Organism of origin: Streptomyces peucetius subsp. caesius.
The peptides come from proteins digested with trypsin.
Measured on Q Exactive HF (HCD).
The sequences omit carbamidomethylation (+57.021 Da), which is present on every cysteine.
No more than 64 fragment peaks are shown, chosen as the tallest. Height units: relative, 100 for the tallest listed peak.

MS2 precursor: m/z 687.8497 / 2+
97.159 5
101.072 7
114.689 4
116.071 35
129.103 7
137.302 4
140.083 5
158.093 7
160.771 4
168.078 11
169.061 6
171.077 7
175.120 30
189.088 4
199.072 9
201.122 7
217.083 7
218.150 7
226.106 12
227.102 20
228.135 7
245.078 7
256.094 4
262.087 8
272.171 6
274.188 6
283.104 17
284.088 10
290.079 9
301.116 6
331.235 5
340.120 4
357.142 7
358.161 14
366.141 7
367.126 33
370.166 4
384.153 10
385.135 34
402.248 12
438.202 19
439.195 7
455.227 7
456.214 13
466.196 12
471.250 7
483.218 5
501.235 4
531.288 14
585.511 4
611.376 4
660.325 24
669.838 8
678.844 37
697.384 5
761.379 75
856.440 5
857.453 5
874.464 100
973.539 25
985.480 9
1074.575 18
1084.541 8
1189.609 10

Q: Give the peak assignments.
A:
y1 +R	175.120
y2 +V	274.188
y3 +Q	402.248
y4 +E	531.288
y5 +E	660.325
y6 +T	761.379
y7 +L	874.464
y8 +V	973.539
y9 +T	1074.575
y10 +D	1189.609
b3 +QGD	301.116
b5 +TV	501.235
b2-H2O	168.078
b2-NH3	169.061
b3-H2O	283.104
b3-NH3	284.088
b4-H2O	384.153
b4-NH3	385.135
b5-H2O	483.218
a1	101.072
a2	158.093
p-H2O++	678.844
internal DT-CO	189.088
internal DT-H2O	199.072
internal TV	201.122
internal DT	217.083
internal QV	228.135

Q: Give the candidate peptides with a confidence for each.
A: QGDTVLTEEQVR
Assignment confidence: very high

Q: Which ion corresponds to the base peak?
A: The ion at m/z 874.464 is y7, corresponding to the last 7 residues (LTEEQVR), charge 1+.

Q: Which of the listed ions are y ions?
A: y1, y2, y3, y4, y5, y6, y7, y8, y9 and y10.

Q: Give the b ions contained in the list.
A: b3 and b5.

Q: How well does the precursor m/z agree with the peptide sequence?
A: The calculated value is m/z 687.8466, and the resulting error is +4.5 ppm.